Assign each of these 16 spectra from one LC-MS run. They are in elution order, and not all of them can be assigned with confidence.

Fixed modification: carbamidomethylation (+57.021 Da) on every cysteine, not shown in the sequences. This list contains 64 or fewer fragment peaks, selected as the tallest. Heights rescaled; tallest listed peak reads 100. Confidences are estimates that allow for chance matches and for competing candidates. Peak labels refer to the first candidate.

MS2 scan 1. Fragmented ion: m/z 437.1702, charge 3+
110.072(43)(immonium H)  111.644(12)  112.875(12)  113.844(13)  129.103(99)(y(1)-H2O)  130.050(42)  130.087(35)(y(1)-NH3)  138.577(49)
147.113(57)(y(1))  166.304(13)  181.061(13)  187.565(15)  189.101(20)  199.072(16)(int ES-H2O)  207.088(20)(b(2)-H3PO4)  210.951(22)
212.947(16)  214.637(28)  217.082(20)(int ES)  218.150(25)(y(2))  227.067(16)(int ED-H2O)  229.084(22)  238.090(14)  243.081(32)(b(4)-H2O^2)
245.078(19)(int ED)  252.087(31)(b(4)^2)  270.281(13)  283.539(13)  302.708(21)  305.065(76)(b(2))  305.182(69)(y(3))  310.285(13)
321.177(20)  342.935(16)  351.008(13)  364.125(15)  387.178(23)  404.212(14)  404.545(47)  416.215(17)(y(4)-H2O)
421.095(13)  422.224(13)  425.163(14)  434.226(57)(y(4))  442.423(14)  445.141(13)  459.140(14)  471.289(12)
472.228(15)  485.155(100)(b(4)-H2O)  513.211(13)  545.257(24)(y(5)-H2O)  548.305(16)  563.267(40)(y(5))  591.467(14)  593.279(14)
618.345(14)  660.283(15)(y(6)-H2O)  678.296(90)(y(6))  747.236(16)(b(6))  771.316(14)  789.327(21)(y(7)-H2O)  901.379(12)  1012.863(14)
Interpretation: HS[Phospho]PTEDEESAK (0.99)
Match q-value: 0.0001 | Observed mass: 1308.489 Da

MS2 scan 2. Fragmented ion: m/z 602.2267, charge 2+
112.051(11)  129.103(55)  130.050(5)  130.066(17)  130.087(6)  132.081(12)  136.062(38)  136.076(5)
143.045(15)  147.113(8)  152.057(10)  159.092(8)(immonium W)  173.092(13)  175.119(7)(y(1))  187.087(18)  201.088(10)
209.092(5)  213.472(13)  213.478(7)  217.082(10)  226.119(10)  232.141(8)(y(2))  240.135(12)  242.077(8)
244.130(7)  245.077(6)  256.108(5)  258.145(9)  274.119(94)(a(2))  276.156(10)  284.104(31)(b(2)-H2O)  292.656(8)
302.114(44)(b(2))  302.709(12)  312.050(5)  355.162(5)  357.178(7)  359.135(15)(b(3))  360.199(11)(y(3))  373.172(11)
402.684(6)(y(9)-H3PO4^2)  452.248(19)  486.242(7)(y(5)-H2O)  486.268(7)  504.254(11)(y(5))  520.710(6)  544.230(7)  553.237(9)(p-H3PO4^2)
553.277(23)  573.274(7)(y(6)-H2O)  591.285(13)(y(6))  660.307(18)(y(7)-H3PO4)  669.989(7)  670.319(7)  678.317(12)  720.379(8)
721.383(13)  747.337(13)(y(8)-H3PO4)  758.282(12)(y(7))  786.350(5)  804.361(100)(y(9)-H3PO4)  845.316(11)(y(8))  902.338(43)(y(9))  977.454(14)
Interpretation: DWGSS[Phospho]SGSQGR (0.75); DWGSSS[Phospho]GSQGR (0.10); DWGS[Phospho]SSGSQGR (0.10)
Observed mass: 1202.439 Da

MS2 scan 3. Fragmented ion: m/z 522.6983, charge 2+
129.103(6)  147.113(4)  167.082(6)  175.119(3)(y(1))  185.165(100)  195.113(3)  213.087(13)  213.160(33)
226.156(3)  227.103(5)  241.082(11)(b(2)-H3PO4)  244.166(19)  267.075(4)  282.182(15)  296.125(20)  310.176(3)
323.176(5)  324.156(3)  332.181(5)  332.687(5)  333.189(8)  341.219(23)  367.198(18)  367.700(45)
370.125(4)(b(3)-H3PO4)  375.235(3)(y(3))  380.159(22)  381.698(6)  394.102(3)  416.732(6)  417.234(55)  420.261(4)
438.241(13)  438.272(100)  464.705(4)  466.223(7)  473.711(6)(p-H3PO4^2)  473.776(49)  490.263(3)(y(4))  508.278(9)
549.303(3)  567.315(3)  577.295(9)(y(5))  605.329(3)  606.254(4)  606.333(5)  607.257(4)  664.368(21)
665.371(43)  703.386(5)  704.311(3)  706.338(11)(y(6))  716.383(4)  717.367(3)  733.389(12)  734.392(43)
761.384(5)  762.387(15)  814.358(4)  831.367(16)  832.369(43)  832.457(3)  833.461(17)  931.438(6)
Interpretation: [Acetyl]-S[Phospho]EESDSLR (0.90)
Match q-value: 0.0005 | Observed mass: 1043.382 Da

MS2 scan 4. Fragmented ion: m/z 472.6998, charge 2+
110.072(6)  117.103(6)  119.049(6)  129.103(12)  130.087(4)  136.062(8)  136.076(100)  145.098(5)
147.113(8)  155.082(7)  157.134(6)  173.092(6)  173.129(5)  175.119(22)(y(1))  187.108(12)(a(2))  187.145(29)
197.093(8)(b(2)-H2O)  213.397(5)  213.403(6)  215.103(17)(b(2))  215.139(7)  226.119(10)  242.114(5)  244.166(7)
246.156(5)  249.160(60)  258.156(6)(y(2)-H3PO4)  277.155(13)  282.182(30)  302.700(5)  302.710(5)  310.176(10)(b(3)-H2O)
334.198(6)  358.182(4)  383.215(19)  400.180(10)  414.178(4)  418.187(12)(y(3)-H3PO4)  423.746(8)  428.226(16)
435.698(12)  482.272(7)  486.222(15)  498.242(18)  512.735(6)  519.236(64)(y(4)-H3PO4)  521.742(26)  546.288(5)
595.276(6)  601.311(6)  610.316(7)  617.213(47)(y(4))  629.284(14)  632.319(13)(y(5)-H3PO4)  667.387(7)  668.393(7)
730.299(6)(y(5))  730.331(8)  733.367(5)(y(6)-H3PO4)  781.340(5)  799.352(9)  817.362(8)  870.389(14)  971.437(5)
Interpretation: [Acetyl]-ATITCT[Phospho]R (0.98)
Observed mass: 943.385 Da

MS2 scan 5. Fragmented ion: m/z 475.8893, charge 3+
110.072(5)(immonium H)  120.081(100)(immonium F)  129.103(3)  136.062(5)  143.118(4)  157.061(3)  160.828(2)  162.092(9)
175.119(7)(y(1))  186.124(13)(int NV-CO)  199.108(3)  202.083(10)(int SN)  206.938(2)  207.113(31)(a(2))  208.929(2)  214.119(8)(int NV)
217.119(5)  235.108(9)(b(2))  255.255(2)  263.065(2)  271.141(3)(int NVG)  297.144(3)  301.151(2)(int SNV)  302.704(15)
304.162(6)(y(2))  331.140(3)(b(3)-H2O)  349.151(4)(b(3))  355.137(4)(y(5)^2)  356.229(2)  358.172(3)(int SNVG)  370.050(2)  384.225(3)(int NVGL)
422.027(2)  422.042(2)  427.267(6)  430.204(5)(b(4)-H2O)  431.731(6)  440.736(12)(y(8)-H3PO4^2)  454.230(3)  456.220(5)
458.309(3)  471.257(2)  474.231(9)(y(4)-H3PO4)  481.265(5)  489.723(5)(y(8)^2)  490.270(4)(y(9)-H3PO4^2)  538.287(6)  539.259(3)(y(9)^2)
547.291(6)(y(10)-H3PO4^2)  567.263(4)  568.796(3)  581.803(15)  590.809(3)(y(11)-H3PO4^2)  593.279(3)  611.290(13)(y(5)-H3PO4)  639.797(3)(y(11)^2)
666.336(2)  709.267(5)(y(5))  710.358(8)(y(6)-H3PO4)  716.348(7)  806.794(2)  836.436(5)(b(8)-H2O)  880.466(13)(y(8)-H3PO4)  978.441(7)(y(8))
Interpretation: FSNVGLVHTS[Phospho]ER (0.65); FSNVGLVHT[Phospho]SER (0.30)
Observed mass: 1424.646 Da

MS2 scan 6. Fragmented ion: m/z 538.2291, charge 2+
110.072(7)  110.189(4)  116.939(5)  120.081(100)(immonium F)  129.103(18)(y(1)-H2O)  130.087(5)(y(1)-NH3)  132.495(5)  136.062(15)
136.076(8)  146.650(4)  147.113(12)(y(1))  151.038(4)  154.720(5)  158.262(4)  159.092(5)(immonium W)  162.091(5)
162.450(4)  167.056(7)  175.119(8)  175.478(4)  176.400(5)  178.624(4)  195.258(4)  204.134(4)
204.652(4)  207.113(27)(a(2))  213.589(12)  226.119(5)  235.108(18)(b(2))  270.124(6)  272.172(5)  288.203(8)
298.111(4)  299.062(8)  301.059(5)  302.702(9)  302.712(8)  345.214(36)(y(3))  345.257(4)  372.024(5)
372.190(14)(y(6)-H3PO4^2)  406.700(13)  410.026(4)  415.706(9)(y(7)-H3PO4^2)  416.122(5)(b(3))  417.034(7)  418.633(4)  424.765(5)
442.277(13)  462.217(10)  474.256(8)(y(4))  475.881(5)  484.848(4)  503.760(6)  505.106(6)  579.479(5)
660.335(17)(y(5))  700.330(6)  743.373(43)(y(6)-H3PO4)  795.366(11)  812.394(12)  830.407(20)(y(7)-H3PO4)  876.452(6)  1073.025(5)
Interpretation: FST[Phospho]WEPTK (0.99)
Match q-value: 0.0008 | Observed mass: 1074.444 Da

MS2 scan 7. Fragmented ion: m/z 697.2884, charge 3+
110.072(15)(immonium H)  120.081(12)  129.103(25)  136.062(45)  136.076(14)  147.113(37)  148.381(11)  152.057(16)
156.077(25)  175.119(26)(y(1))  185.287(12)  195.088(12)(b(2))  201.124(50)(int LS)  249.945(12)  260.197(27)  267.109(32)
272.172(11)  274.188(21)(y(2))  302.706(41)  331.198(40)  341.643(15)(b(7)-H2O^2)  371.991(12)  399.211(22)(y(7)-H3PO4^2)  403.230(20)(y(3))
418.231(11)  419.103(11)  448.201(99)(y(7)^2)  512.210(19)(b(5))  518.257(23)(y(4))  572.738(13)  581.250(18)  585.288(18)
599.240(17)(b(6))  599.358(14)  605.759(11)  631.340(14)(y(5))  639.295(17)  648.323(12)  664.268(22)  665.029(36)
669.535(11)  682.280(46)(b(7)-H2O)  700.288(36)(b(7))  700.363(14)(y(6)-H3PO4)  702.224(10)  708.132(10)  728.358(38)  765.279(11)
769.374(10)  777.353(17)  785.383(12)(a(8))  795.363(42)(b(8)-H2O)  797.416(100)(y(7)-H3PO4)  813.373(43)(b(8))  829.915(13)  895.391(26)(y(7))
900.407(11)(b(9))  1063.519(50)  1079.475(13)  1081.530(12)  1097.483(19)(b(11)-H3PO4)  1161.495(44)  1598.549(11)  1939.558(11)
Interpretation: GHSETSTLSS[Phospho]QPS[Phospho]IDEVR (0.85); GHSETSTLS[Phospho]SQPS[Phospho]IDEVR (0.10)
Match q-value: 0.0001 | Observed mass: 2088.843 Da

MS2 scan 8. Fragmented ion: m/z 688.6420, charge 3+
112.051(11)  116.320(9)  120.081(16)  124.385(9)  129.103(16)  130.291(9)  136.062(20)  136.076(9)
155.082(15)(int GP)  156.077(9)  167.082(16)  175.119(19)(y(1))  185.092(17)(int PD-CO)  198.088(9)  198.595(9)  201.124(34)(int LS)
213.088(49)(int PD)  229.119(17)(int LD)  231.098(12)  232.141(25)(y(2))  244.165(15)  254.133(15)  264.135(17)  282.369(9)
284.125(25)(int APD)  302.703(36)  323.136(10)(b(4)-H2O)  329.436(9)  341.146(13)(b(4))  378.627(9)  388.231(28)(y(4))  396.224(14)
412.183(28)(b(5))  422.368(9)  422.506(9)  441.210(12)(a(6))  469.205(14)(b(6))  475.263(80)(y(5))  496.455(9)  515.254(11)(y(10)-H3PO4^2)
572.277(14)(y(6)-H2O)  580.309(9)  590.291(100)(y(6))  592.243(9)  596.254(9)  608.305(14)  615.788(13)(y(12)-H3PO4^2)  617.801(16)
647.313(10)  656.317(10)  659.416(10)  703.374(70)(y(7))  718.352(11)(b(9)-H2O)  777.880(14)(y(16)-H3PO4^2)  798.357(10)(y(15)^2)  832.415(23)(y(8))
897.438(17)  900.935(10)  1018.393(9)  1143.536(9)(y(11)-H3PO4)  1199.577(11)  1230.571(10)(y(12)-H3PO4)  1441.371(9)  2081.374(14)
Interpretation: GAPDAGPGLSNS[Phospho]QELDSGVGR (0.98)
Observed mass: 2062.904 Da

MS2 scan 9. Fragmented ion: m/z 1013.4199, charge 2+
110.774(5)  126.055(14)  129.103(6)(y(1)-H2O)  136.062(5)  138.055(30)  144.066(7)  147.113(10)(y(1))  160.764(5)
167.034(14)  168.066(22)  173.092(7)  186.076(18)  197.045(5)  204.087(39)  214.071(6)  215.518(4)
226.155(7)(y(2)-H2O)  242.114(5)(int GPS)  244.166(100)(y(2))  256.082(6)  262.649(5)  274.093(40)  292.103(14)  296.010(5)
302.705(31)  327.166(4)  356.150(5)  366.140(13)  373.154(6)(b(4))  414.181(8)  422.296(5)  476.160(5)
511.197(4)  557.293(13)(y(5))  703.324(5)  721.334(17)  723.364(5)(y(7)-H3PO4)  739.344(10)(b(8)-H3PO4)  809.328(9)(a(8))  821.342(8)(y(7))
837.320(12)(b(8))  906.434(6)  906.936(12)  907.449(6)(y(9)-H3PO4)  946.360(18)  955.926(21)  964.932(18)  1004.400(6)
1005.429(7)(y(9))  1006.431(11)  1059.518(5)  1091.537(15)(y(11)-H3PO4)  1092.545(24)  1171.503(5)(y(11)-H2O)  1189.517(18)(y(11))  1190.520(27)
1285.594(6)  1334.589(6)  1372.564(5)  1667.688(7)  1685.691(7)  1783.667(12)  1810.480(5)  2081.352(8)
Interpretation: MGPSSS[Phospho]PIPSPSPS[Phospho]PTDPK (0.70); MGPSS[Phospho]SPIPSPSPS[Phospho]PTDPK (0.15)
Observed mass: 2024.825 Da

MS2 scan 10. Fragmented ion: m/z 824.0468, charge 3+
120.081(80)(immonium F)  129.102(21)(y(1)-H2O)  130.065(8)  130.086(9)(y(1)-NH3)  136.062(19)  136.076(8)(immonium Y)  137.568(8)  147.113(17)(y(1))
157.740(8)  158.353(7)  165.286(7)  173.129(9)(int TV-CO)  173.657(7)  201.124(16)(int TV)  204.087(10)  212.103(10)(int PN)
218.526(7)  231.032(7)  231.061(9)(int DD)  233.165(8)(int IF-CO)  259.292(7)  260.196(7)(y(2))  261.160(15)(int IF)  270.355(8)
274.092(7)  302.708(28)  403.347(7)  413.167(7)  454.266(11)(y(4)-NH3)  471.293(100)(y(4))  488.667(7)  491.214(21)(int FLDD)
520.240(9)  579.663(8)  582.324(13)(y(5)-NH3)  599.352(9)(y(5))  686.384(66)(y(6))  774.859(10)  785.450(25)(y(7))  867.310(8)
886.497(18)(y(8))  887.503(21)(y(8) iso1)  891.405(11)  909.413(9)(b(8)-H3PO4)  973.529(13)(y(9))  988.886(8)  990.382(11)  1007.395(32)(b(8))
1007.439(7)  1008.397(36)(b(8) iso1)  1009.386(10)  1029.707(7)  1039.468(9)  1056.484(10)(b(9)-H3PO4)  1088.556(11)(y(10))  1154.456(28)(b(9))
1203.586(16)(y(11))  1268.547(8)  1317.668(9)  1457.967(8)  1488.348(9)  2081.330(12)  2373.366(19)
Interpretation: KYSSCS[Phospho]TIFLDDSTVSQPNLK (0.30); KYS[Phospho]SCSTIFLDDSTVSQPNLK (0.30); KYSS[Phospho]CSTIFLDDSTVSQPNLK (0.30); KYSSCST[Phospho]IFLDDSTVSQPNLK (0.10)
Observed mass: 2469.119 Da

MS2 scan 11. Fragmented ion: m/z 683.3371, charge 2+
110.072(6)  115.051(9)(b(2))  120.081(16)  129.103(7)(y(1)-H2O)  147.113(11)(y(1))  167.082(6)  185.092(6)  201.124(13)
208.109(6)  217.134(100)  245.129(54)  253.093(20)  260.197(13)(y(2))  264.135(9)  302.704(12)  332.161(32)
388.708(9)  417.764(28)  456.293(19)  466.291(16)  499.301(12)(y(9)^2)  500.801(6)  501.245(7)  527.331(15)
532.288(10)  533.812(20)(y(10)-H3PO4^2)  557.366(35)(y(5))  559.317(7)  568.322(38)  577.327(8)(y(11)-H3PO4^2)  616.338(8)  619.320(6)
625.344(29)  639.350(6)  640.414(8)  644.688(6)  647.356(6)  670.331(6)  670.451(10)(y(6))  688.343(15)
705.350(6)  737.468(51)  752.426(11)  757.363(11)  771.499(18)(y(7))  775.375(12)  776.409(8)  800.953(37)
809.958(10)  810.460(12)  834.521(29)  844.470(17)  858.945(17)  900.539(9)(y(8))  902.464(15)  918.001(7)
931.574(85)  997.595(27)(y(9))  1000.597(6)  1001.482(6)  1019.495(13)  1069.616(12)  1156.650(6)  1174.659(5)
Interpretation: GGSS[Phospho]PETLPSLLK (0.95)
Observed mass: 1364.660 Da

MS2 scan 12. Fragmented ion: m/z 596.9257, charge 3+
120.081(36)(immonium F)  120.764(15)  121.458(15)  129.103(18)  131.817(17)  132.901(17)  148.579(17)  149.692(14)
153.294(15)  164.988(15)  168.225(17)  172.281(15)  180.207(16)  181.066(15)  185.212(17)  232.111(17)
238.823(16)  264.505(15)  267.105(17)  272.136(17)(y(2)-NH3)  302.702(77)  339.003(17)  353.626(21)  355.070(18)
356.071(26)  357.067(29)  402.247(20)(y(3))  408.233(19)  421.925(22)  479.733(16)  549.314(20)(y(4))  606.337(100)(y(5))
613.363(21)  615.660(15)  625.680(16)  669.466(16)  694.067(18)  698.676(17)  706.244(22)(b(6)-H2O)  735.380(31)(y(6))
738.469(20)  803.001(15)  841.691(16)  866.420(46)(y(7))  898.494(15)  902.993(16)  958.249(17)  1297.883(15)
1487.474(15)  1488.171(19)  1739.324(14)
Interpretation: T[Phospho]QETPSAQMEGFLNR (0.40); TQET[Phospho]PSAQMEGFLNR (0.35); TQETPS[Phospho]AQMEGFLNR (0.10)
Observed mass: 1787.755 Da

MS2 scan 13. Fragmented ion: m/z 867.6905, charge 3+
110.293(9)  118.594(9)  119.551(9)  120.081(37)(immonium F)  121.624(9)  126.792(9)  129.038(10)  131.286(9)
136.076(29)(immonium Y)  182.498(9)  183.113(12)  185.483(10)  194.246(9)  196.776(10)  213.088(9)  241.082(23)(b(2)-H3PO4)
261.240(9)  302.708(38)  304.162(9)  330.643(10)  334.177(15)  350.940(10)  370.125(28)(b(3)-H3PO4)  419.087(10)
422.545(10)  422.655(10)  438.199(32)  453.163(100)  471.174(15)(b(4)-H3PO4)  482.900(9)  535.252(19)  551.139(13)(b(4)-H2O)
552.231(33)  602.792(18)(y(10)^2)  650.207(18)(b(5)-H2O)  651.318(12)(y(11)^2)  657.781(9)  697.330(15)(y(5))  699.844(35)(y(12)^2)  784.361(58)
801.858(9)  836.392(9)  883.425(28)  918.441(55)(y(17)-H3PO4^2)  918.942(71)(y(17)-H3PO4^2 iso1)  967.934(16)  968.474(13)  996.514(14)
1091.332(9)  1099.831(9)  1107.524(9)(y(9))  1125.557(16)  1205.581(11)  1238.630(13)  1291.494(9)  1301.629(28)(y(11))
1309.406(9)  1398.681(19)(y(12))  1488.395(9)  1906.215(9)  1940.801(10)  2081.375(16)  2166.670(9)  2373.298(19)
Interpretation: [Acetyl]-S[Phospho]EETVPEAAS[Phospho]PPPPQGQPYFDR (0.90)
Observed mass: 2600.050 Da

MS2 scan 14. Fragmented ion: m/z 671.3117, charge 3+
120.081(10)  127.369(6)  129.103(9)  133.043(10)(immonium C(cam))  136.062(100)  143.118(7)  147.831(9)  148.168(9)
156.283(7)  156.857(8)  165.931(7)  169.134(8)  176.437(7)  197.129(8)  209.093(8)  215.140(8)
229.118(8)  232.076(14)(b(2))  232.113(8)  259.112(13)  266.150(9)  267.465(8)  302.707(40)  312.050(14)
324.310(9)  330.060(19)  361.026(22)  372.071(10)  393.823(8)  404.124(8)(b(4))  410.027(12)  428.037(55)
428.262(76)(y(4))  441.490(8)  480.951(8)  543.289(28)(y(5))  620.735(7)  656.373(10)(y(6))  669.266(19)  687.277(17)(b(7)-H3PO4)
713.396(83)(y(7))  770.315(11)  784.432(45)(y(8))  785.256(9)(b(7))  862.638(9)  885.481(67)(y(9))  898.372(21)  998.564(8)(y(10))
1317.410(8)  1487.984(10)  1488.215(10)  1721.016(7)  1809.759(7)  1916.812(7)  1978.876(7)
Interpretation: ACGDS[Phospho]TLTQITAGLDPVGR (0.70); ACGDST[Phospho]LTQITAGLDPVGR (0.25)
Observed mass: 2010.913 Da

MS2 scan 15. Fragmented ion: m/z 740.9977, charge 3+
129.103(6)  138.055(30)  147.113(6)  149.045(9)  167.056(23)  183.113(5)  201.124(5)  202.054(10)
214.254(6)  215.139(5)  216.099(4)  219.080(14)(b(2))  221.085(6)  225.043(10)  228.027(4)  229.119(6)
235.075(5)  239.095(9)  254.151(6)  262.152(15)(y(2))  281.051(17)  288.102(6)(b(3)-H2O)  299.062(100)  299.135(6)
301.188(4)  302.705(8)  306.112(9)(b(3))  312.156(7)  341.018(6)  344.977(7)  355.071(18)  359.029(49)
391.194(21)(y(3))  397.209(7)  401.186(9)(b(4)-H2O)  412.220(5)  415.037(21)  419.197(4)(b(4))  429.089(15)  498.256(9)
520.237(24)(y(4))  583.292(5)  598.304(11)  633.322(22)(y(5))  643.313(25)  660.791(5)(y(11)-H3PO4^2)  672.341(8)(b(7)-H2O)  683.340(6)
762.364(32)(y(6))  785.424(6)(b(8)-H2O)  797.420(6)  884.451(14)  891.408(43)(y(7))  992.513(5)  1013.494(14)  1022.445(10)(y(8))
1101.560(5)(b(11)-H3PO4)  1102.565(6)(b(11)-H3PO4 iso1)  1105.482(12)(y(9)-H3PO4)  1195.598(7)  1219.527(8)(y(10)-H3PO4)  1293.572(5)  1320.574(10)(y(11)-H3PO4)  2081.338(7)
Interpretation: AM[Oxidation]SIASILTNT[Phospho]MEELEESR (0.90)
Observed mass: 2219.971 Da

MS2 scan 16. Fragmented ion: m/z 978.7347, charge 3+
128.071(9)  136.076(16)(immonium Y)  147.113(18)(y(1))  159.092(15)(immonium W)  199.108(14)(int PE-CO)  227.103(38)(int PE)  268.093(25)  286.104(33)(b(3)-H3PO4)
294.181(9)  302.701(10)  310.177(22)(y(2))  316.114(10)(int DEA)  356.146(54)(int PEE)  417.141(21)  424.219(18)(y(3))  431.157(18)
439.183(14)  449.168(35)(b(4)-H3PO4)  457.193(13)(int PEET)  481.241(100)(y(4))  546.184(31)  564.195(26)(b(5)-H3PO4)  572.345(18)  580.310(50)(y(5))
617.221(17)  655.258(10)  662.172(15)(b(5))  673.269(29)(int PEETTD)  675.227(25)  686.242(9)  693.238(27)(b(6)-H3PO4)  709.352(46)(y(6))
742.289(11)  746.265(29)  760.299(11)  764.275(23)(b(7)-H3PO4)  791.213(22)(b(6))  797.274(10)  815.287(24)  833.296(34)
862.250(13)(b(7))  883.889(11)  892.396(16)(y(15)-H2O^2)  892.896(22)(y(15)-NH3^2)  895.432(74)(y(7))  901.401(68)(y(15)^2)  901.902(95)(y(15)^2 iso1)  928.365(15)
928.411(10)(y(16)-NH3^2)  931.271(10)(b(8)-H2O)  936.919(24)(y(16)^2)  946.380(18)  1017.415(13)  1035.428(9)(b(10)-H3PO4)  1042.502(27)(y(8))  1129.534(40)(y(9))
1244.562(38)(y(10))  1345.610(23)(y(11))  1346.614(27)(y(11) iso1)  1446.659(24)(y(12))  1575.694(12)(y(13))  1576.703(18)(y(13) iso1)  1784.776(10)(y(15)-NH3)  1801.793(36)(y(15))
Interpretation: [Acetyl]-SSS[Phospho]YDEASLAPEETTDSFWEVGNYK (0.55); [Acetyl]-SS[Phospho]SYDEASLAPEETTDSFWEVGNYK (0.35); [Acetyl]-S[Phospho]SSYDEASLAPEETTDSFWEVGNYK (0.10)
Observed mass: 2933.182 Da

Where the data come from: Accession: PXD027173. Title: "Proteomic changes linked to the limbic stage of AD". The sample is from Homo sapiens. Postmortem brain regions affected in the limbic stage of Alzheimer's disease (Braak III-IV) were compared with control brains by global proteomics, acetylation stoichiometry and phosphoproteomics. The regions are total hippocampus, CA1, entorhinal cortex and perirhinal cortex. Only 7 runs are deposited here, all from Alzheimer's disease tissue, mostly phosphoproteome runs. Sample conditions: material: brain tissue, hippocampal formation; clinical group: Alzheimer's disease (Braak stage III-IV); extract: Fe(III)-IMAC phosphopeptide enrichment. The digesting enzyme was trypsin. Fragmentation: HCD; instrument: Q Exactive HF.